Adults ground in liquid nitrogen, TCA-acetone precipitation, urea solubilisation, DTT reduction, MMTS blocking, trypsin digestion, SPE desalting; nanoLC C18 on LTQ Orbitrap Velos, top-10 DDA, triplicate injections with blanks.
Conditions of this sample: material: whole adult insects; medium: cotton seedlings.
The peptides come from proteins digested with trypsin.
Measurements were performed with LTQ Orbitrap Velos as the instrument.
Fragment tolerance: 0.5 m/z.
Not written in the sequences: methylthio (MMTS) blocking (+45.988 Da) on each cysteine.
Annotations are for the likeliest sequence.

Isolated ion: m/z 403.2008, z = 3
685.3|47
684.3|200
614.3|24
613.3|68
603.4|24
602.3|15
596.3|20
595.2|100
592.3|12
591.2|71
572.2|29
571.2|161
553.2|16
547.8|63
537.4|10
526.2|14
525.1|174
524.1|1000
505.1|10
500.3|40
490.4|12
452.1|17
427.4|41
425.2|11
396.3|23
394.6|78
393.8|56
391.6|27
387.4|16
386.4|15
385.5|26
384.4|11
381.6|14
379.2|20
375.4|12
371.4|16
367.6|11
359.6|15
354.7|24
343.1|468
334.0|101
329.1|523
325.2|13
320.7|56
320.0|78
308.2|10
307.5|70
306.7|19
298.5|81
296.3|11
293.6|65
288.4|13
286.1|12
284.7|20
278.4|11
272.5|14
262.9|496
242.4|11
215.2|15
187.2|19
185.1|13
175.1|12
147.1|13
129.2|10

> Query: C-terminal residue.
Lysine (K).

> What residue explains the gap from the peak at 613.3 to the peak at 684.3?
The residue mass of alanine (A) is 71.0, which matches the gap of 71.0.

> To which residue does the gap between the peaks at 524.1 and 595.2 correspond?
Observed difference: 71.1. Matching residue: alanine (A). Residue mass: 71.0.

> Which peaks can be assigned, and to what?
y4 (524.1), y4(2+) (262.9), y5 +A (595.2), y6(2+) +L (354.7), y9(2+) +KEE (547.8), b4 (500.3), b5 +L (613.3), b6 +A (684.3), y5(2+) or b5-18(2+) (298.5), b6-18(2+) or b6-17(2+) (334.0), a3 or b6(2+) (343.1), y4 M+1 (525.1), y5 M+1 (596.3), b5 M+1 (614.3), b6 M+1 (685.3)

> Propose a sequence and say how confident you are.
IKEELAPCMK [99%]